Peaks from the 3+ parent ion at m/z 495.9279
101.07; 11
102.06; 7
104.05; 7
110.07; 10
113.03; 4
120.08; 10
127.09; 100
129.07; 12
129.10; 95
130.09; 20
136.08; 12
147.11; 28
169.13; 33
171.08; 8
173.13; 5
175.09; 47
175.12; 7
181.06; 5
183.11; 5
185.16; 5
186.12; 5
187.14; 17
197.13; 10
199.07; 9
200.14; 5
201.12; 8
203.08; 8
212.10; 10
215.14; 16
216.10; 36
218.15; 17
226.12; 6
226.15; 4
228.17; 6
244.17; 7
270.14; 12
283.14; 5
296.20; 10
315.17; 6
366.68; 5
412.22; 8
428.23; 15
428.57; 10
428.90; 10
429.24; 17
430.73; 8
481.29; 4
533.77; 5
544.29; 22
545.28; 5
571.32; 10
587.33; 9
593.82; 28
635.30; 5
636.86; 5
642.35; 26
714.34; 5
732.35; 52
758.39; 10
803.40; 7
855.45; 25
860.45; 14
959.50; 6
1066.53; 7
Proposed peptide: AMPVQRPYNPNAK - high, 99%
Modified residues: none | Chemical formula: C65H104N20O18S | Theoretical neutral mass: 1484.7558 Da | Precursor mass error: +4.1 ppm | Cleavages seen: 8 of 12 | Specificity: one end was not made by the enzyme | Order not shown by the fragments: A1-M2, P7-N9, P10-N11
Peak annotations: Imm-Q 101.07; Imm-M 104.05; y1-H2O 129.10; y1-NH3 130.09; Imm-Y 136.08; y1 147.11; a2 175.09; y2-H2O 200.14; y2-NH3 201.12; b2 203.08; y2 218.15; int PNA 283.14; y3-NH3 315.17; y4-NH3 412.22; y11+++ 428.57; y11+++ 13C 428.90; y4 429.24; int PVQR 481.29; y9++ 544.29; int QRPY 545.28; y10++ 593.82; y11++ 642.35; y7 803.40; y8 959.50

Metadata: The sample was digested using trypsin. For these measurements the instrument was Q Exactive HF and fragmentation was done by HCD.